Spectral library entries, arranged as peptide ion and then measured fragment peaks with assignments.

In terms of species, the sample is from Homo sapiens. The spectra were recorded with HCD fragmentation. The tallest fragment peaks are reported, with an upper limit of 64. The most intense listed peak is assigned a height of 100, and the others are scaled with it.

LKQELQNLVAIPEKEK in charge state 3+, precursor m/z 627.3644
129.102|39 <y1-H2O>
200.139|6 <int(NL-CO)>
216.098|4
228.134|2 <int(NL)>
242.186|18 <b2>
315.676|16 <y5^2>
329.182|2
338.711|3
355.198|5 <int(PEK)>
356.195|2
370.245|5 <b3>
370.718|2 <b6^2>
372.220|2 <y6^2>
404.249|6 <y3>
407.737|5 <y7^2>
419.231|4 <b7-NH3^2>
427.739|13 <b7^2>
457.267|6 <y8^2>
461.773|4
470.284|31
475.769|8 <b8-NH3^2>
484.285|25 <b8^2>
490.265|4
499.287|5 <b4>
511.305|5
512.797|4
519.815|8
520.256|14
520.332|2
520.769|6
525.308|4 <b9-NH3^2>
533.814|14 <b9^2>
569.334|15 <b10^2>
578.307|2
589.671|11 <y15^3>
596.343|4
612.362|5
621.344|2
621.693|7 <precursor-NH3^3>
630.344|100 <y5>
676.417|5
691.410|6 <y12^2>
699.446|6
726.384|4
740.430|6 <b6>
743.430|17 <y6>
755.925|13 <y13^2>
810.953|5 <y14-H2O^2>
811.446|18 <y14-NH3^2>
814.465|88 <y7>
819.953|43 <y14^2>
826.465|6
826.986|8
837.448|5 <b7-NH3>
854.472|17 <b7>
867.996|2
883.999|3 <y15^2>
884.511|4
913.533|38 <y8>
967.554|23 <b8>
1026.612|2 <y9>
1137.659|18 <b10>
1139.680|4
1250.755|4 <b11>
Confidence: very strong

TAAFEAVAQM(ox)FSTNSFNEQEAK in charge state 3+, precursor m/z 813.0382
101.071|26 <Imm-Q>
120.081|76 <Imm-F>
129.066|6
129.102|16 <y1-H2O>
130.086|16 <y1-NH3>
136.076|20
145.097|58 <a2>
147.113|15 <y1>
155.081|5 <b2-H2O>
157.133|6
159.076|5
171.113|5 <int(AV)>
173.093|75 <b2>
175.119|13
185.129|13
191.118|15 <int(AF-CO)>
195.077|6
200.103|24 <int(AQ)>
201.087|13 <int(EA)>
210.024|8
212.103|18
215.139|6
218.150|22 <y2>
219.113|19 <int(AF)>
230.114|12
242.150|14 <int(AVA)>
244.129|49 <b3>
254.149|5
267.116|12 <int(M(ox)F-CO)>
276.102|10 <int(QM(ox))>
277.118|15 <int(FE)>
295.110|5 <int(M(ox)F)>
299.063|6
325.187|11
329.181|11 <y3-H2O>
347.139|14 <int(AQM(ox))>
348.156|36 <int(AFE)>
355.069|6
363.202|5
372.150|5 <int(NEQ)>
419.192|16 <int(AAFE)>
453.245|11
458.225|6 <y4-NH3>
473.286|16
475.249|15 <y4>
502.232|5 <b5-H2O>
518.260|6
573.266|15 <b6-H2O>
591.278|6 <b6>
604.293|12 <y5>
632.357|6
672.334|6 <b7-H2O>
690.345|12 <b7>
715.408|17
718.341|23 <y6>
865.402|17 <y7>
943.523|5
952.445|22 <y8>
1066.479|11 <y9>
1153.659|100
1167.526|15 <y10>
1254.557|14 <y11>
1384.630|5
1401.618|5 <y12>
Confidence: very strong

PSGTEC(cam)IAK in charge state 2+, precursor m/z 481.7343
129.102|29 <y1-H2O>
130.086|13 <y1-NH3>
133.043|5 <Imm-C(cam)>
136.075|5
141.102|3
147.113|17 <y1>
157.097|31 <a2>
166.061|4
167.082|3 <b2-H2O>
172.097|3
175.119|10
185.092|15 <b2>
211.144|4
218.150|20 <y2>
224.103|5 <b3-H2O>
242.114|3 <b3>
246.127|4 <int(C(cam)I-CO)>
272.937|4
274.122|5 <int(C(cam)I)>
290.080|6 <int(EC(cam))>
325.150|4 <b4-H2O>
331.233|10 <y3>
338.182|4
343.162|5 <b4>
357.140|11
375.150|5 <int(SGTE)>
391.127|4 <int(TEC(cam))>
426.161|4
430.139|3
444.172|5
448.149|6 <int(GTEC(cam))>
451.700|7
472.202|7 <b5>
472.726|7 <precursor-H2O^2>
489.231|5
491.264|20 <y4>
500.769|3
517.171|9
535.181|9
539.245|7
541.225|3
561.235|3
579.337|3
585.341|6
585.675|7
602.297|3 <y5-H2O>
614.223|6 <b6-H2O>
620.269|3
620.308|8 <y5>
630.254|6
632.233|9 <b6>
648.265|5
701.290|4
719.303|4
721.354|7 <y6>
724.928|3
745.319|4 <b7>
774.398|3
778.376|38 <y7>
786.368|3
847.398|9 <y8-H2O>
865.408|100 <y8>
878.003|3
924.481|10
Confidence: very strong